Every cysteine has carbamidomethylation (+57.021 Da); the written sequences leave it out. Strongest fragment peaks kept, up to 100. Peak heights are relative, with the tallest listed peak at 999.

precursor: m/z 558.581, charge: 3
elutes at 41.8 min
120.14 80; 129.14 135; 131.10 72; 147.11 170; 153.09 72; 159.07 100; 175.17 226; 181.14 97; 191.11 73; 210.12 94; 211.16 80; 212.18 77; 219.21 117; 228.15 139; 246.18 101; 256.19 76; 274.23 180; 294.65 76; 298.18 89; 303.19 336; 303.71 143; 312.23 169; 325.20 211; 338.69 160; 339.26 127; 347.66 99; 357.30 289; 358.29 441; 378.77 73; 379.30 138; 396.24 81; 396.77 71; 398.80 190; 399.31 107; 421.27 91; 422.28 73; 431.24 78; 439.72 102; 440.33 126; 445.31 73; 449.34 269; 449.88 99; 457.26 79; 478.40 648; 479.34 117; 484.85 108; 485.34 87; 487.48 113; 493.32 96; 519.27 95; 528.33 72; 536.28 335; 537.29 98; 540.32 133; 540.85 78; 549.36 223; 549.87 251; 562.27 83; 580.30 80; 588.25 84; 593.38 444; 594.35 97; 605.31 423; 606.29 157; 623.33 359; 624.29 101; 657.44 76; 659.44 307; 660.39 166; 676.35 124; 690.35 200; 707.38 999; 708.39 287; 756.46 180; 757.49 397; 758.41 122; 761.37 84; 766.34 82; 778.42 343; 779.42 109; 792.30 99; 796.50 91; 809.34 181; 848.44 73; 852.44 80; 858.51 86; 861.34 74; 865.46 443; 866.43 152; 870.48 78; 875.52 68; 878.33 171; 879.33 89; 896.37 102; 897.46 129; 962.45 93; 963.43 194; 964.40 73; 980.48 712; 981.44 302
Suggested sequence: [Carbamyl]-HSGPNSADSANDGFVR (0.70); another sequence or form (0.30)
Precursor neutral mass: 1672.721 Da
Interpreted peaks: F immonium 120.14, a1 153.09, y1 175.17, b1 181.14, y2-H2O 256.19, y2 274.23, b6^2 312.23, b3 325.20, b7^2 347.66, y3 421.27, y4 478.40, y4 13C 479.34, b5-NH3 519.27, b5 536.28, b5 13C 537.29, y5 593.38, y5 13C 594.35, b6-H2O 605.31, b6 623.33, b6 13C 624.29, b7-H2O 676.35, y6-NH3 690.35, y6 707.38, y6 13C 708.39, y7-NH3 761.37, y7 778.42, y7 13C 779.42, b8 809.34, y8-NH3 848.44, y8 865.46, y8 13C 866.43, b9 896.37, y9 980.48, y9 13C 981.44

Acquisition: The sample analysed here came from Homo sapiens. Digestion enzyme: trypsin. These are HCD spectra acquired on Orbitrap Fusion Lumos. Fragment masses are of low resolution, good to about 0.5 m/z.